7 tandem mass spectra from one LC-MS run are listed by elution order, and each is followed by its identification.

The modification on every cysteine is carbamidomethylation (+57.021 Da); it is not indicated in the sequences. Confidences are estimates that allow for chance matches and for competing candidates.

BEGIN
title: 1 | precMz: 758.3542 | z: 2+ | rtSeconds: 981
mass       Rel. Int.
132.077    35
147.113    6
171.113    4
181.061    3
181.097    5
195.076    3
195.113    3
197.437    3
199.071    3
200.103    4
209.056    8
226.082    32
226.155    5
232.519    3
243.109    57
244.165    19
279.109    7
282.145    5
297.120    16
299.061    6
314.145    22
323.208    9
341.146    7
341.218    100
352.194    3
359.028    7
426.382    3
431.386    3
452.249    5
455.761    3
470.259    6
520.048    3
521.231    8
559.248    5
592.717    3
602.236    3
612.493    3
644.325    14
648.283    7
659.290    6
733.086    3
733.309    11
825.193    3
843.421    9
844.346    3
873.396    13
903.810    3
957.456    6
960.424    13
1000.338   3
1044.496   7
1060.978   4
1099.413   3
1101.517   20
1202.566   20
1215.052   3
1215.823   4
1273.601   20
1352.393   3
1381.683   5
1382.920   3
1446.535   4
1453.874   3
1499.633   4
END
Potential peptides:
* NQATGSNAQSSEPPK | confident, 99%
Peaks accounted for: y1 at 147.113, internal PP at 195.113, internal QA at 200.103, b2-NH3 at 226.082, y2-H2O at 226.155, b2 at 243.109, y2 at 244.165, b3-NH3 at 297.120, b3 at 314.145, y3-H2O at 323.208, y3 at 341.218, y4-H2O at 452.249, y4 at 470.259, b6 at 559.248, y6 at 644.325, y8 at 843.421, y9 at 957.456, y10 at 1044.496, y11 at 1101.517, y12 at 1202.566, y13 at 1273.601

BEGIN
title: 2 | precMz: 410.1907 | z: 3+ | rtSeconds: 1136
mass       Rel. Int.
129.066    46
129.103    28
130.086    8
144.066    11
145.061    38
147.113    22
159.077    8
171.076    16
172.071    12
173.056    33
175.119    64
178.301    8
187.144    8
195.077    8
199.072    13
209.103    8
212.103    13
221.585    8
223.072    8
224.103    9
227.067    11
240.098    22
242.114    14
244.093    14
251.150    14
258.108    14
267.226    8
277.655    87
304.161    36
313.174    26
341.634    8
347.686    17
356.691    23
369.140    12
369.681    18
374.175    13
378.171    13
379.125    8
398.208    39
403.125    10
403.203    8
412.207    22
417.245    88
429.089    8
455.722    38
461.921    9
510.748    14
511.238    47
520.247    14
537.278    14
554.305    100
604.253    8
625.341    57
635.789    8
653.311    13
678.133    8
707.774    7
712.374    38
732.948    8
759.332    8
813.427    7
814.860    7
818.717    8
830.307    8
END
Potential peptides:
* (+43.01)-EQDTSAHLER | confident, 99%
Peaks accounted for: a1 at 145.061, internal SA at 159.077, b1 at 173.056, y1 at 175.119, internal AH at 209.103, internal QD at 244.093, internal HL at 251.150, y4++ at 277.655, y2 at 304.161, y5++ at 313.174, y6-H2O++ at 347.686, y6++ at 356.691, y7-H2O++ at 398.208, y3 at 417.245, y8-H2O++ at 455.722, y9-NH3++ at 520.247, y4-NH3 at 537.278, y4 at 554.305, y5 at 625.341, y6 at 712.374, y7 at 813.427

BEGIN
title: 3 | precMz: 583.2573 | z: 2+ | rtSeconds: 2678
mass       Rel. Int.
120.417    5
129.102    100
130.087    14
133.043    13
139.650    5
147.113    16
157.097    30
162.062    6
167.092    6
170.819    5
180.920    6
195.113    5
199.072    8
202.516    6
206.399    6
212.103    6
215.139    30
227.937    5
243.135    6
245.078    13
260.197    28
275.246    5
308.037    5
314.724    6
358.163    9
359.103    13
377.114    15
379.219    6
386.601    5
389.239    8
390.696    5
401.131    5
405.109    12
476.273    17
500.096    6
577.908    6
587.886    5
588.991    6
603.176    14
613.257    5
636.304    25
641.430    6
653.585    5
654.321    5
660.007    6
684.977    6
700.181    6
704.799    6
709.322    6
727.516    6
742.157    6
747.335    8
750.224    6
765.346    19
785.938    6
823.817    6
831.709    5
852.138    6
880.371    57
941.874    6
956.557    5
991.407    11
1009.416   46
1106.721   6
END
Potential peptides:
* (+43.01)-LEDECSELK | confident, 99%
Peaks accounted for: a1 at 129.102, y1-NH3 at 130.087, C(cam) immonium at 133.043, y1 at 147.113, b1 at 157.097, internal EL-CO at 215.139, internal EL at 243.135, internal ED at 245.078, y2 at 260.197, internal ECS-H2O at 359.103, internal ECS at 377.114, y3 at 389.239, internal DEC at 405.109, y4 at 476.273, y5 at 636.304, y6-H2O at 747.335, y6 at 765.346, y7 at 880.371, y8-H2O at 991.407, y8 at 1009.416

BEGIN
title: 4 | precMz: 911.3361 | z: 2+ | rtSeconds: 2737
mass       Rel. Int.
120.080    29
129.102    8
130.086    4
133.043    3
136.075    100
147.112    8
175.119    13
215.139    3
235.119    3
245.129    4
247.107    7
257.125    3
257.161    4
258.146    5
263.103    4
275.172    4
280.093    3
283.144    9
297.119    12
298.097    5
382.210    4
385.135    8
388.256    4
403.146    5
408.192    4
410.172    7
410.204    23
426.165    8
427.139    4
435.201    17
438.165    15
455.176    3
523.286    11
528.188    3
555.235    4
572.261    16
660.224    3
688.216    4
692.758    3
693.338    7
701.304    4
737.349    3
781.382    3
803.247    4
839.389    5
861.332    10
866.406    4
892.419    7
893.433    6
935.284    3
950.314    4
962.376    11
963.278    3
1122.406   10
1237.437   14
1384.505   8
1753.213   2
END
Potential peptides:
* (-17.03)-QYYFDCTCEHCQK | confident, 99%
Peaks accounted for: F immonium at 120.080, y1-H2O at 129.102, y1-NH3 at 130.086, C(cam) immonium at 133.043, Y immonium at 136.075, y1 at 147.112, a2 at 247.107, y2-H2O at 257.161, y2-NH3 at 258.146, internal FD at 263.103, y2 at 275.172, internal HC at 298.097, a3 at 410.172, internal YFD at 426.165, internal CEH at 427.139, y3 at 435.201, b3 at 438.165, internal TCEH at 528.188, y4-NH3 at 555.235, y4 at 572.261, y10++ at 692.758, y5 at 701.304, y6 at 861.332, y7 at 962.376, y8 at 1122.406, y9 at 1237.437, y10 at 1384.505

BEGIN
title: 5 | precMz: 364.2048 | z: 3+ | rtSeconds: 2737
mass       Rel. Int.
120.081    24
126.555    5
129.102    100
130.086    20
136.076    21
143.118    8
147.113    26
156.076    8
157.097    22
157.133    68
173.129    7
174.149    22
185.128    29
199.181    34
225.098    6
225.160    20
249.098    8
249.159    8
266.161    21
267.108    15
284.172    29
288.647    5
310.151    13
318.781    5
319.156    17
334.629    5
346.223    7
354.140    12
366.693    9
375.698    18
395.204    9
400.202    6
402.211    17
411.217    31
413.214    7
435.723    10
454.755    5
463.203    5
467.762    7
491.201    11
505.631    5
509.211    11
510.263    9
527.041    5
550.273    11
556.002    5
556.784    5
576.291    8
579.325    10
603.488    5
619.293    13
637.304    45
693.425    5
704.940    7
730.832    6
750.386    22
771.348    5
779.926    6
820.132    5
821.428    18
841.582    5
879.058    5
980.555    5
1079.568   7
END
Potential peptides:
* (+43.01)-LLALSHEHK | confident, 99%
Peaks accounted for: a1 at 129.102, y1-NH3 at 130.086, y1 at 147.113, b1 at 157.097, internal LA-CO at 157.133, internal LA at 185.128, internal SH at 225.098, internal HE-H2O at 249.098, y2-H2O at 266.161, internal HE at 267.108, y2 at 284.172, y5-H2O++ at 310.151, y5++ at 319.156, internal SHE at 354.140, y6-H2O++ at 366.693, y6++ at 375.698, y3-H2O at 395.204, y7-H2O++ at 402.211, y7++ at 411.217, y3 at 413.214, y8++ at 467.762, internal SHEH at 491.201, y4 at 550.273, y5-H2O at 619.293, y5 at 637.304, y6 at 750.386, y7 at 821.428

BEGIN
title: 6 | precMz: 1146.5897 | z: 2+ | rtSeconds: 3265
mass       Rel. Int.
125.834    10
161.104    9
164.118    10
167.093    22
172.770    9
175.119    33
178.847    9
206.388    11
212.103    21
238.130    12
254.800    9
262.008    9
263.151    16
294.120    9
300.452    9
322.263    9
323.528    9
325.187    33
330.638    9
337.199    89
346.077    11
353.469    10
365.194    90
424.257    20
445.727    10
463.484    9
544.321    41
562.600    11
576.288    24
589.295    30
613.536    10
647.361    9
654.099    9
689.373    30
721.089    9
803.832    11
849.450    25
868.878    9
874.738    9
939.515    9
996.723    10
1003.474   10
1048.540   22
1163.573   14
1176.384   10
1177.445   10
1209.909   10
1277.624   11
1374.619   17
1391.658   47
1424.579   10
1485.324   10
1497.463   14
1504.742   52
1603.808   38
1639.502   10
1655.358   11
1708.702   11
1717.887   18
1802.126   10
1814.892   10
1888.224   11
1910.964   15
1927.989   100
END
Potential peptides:
* VAGHPNIVINNAAGN(+0.98)FISPTER | probable, 90%
Peaks accounted for: y1 at 175.119, internal PN at 212.103, internal PNI at 325.187, a4 at 337.199, b4 at 365.194, internal PNIV at 424.257, b6 at 576.288, y5 at 589.295, b7 at 689.373, y7 at 849.450, y11 at 1163.573, y12 at 1277.624, y13-NH3 at 1374.619, y13 at 1391.658, y14 at 1504.742, y15 at 1603.808, y18-NH3 at 1910.964, y18 at 1927.989

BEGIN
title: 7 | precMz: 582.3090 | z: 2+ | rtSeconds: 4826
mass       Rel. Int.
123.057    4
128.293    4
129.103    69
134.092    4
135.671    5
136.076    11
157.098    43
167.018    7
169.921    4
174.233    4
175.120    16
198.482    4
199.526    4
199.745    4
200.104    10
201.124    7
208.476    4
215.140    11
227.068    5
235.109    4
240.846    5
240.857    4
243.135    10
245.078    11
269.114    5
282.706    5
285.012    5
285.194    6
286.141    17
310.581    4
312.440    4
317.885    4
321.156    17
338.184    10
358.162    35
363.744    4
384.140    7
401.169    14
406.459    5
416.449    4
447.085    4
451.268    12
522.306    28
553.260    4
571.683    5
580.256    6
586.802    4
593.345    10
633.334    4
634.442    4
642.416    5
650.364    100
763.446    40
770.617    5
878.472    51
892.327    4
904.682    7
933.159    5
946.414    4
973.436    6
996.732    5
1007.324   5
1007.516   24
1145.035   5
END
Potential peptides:
* (+43.01)-LEDLGAALYR | confident, 99%
Peaks accounted for: a1 at 129.103, Y immonium at 136.076, b1 at 157.098, y1 at 175.120, internal GAA at 200.104, internal ED-H2O at 227.068, internal ED at 245.078, b2 at 286.141, y2-NH3 at 321.156, y2 at 338.184, internal EDL at 358.162, b3 at 401.169, y3 at 451.268, y4 at 522.306, b5-H2O at 553.260, y5 at 593.345, y6-NH3 at 633.334, y6 at 650.364, y7 at 763.446, y8 at 878.472, y9 at 1007.516

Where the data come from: Sampled organism(s): Homo sapiens. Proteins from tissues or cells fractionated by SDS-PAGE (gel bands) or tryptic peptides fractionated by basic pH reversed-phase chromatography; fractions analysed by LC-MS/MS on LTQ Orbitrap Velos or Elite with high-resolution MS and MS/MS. Recorded for this sample: clinical group: histologically normal; time: adult; material: heart; extract: basic reversed-phase peptide fractionation; method: basic reversed-phase fractionation, LTQ Orbitrap Elite; fraction: 20. Protease: trypsin. Acquired with HCD fragmentation.